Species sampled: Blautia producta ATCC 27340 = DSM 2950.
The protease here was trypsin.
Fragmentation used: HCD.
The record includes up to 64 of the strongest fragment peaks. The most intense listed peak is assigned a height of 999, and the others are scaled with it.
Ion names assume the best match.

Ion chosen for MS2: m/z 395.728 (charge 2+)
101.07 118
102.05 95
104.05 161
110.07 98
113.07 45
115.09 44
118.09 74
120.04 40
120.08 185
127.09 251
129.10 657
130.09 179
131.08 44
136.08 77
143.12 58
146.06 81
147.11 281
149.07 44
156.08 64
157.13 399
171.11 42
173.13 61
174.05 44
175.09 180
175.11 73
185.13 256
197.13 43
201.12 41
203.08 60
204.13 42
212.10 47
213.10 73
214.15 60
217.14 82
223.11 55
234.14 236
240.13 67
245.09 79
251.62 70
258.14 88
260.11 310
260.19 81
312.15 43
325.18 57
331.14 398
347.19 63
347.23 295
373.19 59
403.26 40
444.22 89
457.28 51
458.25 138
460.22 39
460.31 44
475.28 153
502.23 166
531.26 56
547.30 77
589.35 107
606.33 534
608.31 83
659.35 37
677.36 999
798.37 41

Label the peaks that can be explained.
101.07 is imm(Q), 104.05 is imm(M), 129.10 is y(1)-18, 130.09 is y(1)-17, 147.11 is y(1), 157.13 is a(2), 173.13 is internal-IS-28, 175.09 is internal-AM-28, 185.13 is b(2), 201.12 is internal-IS, 203.08 is internal-AM, 234.14 is y(2), 260.11 is internal-MQ, 331.14 is internal-AMQ, 347.23 is y(3), 373.19 is internal-MQI, 444.22 is b(4), 457.28 is y(4)-18, 458.25 is y(4)-17, 460.22 is internal-MQIS, 475.28 is y(4), 606.33 is y(5), 659.35 is y(6)-18, 677.36 is y(6)

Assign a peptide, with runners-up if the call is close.
IAMQISK (confidence 0.99)

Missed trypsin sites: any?
No missed sites.

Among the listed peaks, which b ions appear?
b2 and b4.